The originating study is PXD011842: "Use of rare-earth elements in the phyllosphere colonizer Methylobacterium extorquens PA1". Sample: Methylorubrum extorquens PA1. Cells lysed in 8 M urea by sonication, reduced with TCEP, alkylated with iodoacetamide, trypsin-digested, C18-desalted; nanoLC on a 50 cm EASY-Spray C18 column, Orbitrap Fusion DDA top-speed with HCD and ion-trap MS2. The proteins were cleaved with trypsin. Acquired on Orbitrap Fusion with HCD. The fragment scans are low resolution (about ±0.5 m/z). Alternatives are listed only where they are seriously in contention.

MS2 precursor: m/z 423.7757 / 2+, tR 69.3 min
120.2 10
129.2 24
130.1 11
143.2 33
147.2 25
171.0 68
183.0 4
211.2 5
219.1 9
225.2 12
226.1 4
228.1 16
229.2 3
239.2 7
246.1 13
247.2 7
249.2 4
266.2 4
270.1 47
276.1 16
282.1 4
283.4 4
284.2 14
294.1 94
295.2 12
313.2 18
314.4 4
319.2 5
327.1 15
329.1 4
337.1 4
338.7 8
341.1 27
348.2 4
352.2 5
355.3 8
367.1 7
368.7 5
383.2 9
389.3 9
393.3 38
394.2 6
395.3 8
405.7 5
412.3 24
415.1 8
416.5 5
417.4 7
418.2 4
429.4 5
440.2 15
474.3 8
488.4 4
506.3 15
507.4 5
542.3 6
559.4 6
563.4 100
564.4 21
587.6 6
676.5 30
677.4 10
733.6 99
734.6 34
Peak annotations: 120.2 = imm F, 129.2 = y1-H2O, 143.2 = a2, 147.2 = y1, 171.0 = b2, 266.2 = b3-H2O, 276.1 = y2-H2O, 284.2 = b3, 294.1 = y2, 338.7 = y6 2+, 341.1 = b4, 393.3 = y3, 394.2 = y3 M+1, 506.3 = y4, 507.4 = y4 M+1, 563.4 = y5, 564.4 = y5 M+1, 676.5 = y6, 677.4 = y6 M+1, 733.6 = y7, 734.6 = y7 M+1
Sequence: LGIGLVFK
P(correct): 99%
Modifications: none
Elemental formula: C42H71N9O9
Error: -0.7 ppm
Bond coverage: 7 of 7
Protein match: 2-dehydro-3-deoxyphosphooctonate aldolase (kdsA, A0A2N9AR32)
Measured neutral mass: 845.537 Da
Residues the ladder does not order: none